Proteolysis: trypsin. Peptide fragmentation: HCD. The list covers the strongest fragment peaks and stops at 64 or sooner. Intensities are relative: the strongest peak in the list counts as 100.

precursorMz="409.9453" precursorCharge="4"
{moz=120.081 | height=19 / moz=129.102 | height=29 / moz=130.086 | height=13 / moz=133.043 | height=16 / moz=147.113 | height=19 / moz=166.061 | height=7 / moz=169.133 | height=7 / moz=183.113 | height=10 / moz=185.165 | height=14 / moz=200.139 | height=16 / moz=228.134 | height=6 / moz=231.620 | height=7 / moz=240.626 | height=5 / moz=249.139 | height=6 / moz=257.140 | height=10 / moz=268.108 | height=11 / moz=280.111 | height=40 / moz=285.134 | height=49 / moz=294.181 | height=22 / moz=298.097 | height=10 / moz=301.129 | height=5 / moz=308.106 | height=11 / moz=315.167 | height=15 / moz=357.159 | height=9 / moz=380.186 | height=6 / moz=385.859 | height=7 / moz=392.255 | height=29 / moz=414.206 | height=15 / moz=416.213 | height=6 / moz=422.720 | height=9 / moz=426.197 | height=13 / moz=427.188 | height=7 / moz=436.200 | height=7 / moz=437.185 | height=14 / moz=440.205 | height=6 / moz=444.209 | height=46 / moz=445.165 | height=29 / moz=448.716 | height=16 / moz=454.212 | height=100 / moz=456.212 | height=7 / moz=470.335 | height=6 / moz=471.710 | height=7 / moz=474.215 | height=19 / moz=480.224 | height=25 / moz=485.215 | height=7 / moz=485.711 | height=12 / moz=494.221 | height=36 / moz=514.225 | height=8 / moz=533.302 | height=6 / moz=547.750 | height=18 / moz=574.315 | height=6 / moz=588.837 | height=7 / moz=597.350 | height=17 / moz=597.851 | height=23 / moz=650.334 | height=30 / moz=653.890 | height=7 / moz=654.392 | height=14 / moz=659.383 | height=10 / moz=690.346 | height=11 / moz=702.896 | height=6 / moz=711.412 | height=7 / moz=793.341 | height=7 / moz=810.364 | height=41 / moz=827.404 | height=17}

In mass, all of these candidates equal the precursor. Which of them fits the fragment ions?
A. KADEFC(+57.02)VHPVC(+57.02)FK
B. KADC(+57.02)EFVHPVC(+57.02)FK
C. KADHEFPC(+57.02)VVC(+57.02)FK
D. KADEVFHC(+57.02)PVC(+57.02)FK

Candidate D, KADEVFHC(+57.02)PVC(+57.02)FK. The b and y ion matches total 8 for A, 7 for B, 5 for C and 14 for D.

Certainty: 0.99
Peak assignments: 120.081 [imm. F]; 129.102 [y1-H2O]; 130.086 [y1-NH3]; 133.043 [imm. C(cam)]; 147.113 [y1]; 183.113 [b2-NH3]; 200.139 [b2]; 257.140 [FH-CO internal]; 280.111 [C(+57.02)F-CO internal]; 285.134 [FH internal]; 294.181 [y2]; 298.097 [HC(+57.02) internal]; 308.106 [C(+57.02)F internal]; 315.167 [b3]; 357.159 [C(+57.02)PV internal]; 414.206 [b7²⁺]; 416.213 [a4]; 426.197 [b4-H2O]; 436.200 [y3-H2O]; 437.185 [y3-NH3]; 444.209 [b4]; 445.165 [FHC(+57.02) internal]; 454.212 [y3]; 474.215 [y7²⁺]; 485.215 [b8-H2O²⁺]; 485.711 [b8-NH3²⁺]; 494.221 [b8²⁺]; 547.750 [y8²⁺]; 650.334 [y5]; 690.346 [b6]; 793.341 [y6-NH3]; 810.364 [y6]; 827.404 [b7]